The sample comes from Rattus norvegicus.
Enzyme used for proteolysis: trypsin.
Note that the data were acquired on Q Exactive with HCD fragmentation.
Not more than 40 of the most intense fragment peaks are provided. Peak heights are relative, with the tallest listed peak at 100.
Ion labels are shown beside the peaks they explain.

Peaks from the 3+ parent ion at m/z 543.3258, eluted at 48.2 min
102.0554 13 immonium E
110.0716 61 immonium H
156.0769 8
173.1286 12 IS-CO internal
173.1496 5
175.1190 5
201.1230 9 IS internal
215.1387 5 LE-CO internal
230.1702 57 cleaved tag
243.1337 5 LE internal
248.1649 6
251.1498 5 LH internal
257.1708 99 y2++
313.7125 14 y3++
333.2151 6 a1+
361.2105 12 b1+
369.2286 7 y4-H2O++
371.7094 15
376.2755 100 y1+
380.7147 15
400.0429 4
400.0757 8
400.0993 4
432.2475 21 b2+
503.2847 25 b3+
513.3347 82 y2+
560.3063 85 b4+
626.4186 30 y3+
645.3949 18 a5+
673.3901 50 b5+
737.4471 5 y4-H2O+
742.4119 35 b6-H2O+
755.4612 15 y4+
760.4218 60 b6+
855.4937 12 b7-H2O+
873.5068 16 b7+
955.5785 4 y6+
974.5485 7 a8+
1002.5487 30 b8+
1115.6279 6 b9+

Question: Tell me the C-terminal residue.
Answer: K, lysine.

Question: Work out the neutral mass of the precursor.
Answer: Result 1626.956 Da; calc: (m/z − 1.00728) × 3.

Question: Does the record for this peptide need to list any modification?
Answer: Yes; a TMT 6/10/11-plex tag on the N-terminus and a TMT 6/10/11-plex tag on K11.

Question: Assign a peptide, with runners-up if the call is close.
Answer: (+229.16)-MAAGISLELHK(+229.16), 99%